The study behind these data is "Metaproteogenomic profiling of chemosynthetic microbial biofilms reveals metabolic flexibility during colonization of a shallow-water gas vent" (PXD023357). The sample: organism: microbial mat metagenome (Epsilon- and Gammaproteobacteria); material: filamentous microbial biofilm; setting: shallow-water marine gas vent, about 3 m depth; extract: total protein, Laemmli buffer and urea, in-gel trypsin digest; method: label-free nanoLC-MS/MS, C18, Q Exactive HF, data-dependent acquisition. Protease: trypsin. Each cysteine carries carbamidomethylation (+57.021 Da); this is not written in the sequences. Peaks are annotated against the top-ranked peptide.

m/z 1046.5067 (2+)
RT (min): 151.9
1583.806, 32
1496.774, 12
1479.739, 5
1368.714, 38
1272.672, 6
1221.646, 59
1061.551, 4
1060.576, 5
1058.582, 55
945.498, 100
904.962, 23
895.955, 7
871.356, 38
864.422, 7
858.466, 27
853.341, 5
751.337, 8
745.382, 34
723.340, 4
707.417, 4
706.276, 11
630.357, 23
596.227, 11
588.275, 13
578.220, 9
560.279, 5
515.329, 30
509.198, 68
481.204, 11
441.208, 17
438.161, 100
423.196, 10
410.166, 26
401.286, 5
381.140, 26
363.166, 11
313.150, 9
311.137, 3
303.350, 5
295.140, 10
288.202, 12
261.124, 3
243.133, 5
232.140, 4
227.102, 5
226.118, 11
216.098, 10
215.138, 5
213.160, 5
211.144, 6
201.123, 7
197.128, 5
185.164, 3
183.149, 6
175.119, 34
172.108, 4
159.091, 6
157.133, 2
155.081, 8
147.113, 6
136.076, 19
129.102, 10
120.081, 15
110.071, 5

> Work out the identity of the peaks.
175.12 y1 +R | 288.20 y2 +L | 401.29 y3 +L | 515.33 y4 +N | 630.36 y5 +D | 745.38 y6 +D | 858.47 y7 +L | 945.50 y8 +S | 1058.58 y9 +L | 1221.65 y10 +Y | 1368.71 y11 +F | 1496.77 y12 +Q | 1583.81 y13 +S | 904.96 y16++ +PGA | 381.14 b4 | 438.16 b5 +G | 509.20 b6 +A | 596.23 b7 +S | 871.36 b9 +QF | 1479.74 y12-NH3 | 895.96 y16-H2O++ | 578.22 b7-H2O | 706.28 b8-H2O | 853.34 b9-H2O | 410.17 a5 | 481.20 a6 | 155.08 int(PG) | 201.12 int(LS) | 216.10 int(SQ) | 226.12 int(PGA) | 311.14 int(FY) | 313.15 int(PGAS) | 363.17 int(SQF) | 441.21 int(PGASQ) | 588.28 int(PGASQF) | 120.08 F immonium | 136.08 Y immonium

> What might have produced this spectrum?
1. [-17.0265]-QGDPGASQFYLSLDDNLLR [0.99]

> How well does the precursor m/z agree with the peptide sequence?
The calculated m/z is 1046.5027, so the error is +3.8 ppm.